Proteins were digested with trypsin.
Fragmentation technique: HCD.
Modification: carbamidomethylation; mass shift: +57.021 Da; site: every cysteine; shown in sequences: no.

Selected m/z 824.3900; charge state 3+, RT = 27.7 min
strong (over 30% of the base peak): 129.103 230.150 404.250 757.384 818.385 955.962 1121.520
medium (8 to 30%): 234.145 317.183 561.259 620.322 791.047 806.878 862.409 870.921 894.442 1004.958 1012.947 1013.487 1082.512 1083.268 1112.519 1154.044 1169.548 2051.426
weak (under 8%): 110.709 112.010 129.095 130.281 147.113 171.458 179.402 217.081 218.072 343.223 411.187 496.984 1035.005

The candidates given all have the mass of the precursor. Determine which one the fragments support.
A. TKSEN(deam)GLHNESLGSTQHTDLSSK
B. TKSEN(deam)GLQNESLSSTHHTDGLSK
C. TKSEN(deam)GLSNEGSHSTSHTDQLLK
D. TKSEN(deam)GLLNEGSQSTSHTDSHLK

Candidate B: TKSEN(deam)GLQNESLSSTHHTDGLSK. Ion matches (b and y): 9 for A, 16 for B, 9 for C and 9 for D.

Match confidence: 90%
Peak annotations:
- y1 +K, 147.11
- y2 +S, 234.15
- y4 +GL, 404.25
- y6 +TD, 620.32
- y7 +H, 757.38
- y8 +H, 894.44
- y10 +ST, 1082.51
- y11 +S, 1169.55
- y15 2+, 806.88
- y16 2+ +Q, 870.92
- y18 2+ +GL, 955.96
- y19 2+ +N(deam), 1013.49
- y21 2+ +SE, 1121.52
- b2 +TK, 230.15
- b3 +S, 317.18
- b5 +EN(deam), 561.26
- y1-H2O, 129.10
- y16-NH3 2+, 862.41
- y19-NH3 2+, 1004.96
- y21-H2O 2+, 1112.52
- b22-H2O 2+, 1154.04
- precursor-H2O 3+, 818.39
- internal SE, 217.08